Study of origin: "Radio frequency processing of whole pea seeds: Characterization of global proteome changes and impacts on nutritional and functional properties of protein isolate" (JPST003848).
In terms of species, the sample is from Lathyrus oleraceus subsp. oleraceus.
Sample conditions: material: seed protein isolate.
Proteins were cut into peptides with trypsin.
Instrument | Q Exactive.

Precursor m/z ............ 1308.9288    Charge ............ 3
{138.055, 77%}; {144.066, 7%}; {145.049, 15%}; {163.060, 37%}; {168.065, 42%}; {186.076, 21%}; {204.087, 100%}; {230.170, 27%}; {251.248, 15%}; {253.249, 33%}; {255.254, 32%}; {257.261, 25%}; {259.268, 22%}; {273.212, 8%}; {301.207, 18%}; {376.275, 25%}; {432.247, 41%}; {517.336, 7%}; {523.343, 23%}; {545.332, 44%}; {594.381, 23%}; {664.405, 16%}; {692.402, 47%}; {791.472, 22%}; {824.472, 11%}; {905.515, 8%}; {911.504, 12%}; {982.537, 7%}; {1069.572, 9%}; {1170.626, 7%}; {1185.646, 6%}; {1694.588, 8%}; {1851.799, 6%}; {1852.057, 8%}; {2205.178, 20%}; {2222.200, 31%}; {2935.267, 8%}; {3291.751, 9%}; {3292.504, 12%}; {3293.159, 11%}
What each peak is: none made
ID: none found